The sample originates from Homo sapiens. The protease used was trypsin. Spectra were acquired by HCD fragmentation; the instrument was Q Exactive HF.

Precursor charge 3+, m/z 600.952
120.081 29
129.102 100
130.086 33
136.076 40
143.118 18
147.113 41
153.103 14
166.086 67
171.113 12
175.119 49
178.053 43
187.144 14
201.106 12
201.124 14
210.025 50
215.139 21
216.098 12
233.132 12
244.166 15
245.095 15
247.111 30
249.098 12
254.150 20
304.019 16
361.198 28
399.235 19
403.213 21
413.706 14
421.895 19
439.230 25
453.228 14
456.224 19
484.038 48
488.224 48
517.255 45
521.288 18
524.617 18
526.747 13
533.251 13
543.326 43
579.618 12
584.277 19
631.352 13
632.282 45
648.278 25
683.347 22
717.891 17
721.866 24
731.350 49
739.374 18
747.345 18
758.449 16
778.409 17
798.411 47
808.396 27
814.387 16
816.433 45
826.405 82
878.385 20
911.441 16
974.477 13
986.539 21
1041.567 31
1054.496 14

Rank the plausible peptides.
IERPGEGSPM[+15.9949]VDNPMR
Match probability: 0.98
Alternatives: none in contention

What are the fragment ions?
175.119 is y1 | 215.139 is a2 | 399.235 is b3 | 403.213 is y3 | 413.706 is b8^2 | 453.228 is b9-H2O^2 | 456.224 is y8-CH4SO^2 | 488.224 is y8^2 | 517.255 is y4 | 526.747 is b10-H2O^2 | 579.618 is prec-CH4SO^3 | 632.282 is y5 | 731.350 is y6 | 739.374 is b7 | 798.411 is a8 | 808.396 is b8-H2O | 814.387 is y7-CH4SO | 826.405 is b8 | 878.385 is y7 | 911.441 is y8-CH4SO

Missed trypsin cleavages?
None.

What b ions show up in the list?
b3, b7 and b8.

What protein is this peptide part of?
E3 ubiquitin-protein ligase UHRF1 (UHRF1, Q96T88), residues 280 to 295.

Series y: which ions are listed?
y1, y3, y4, y5, y6, y7 and y8.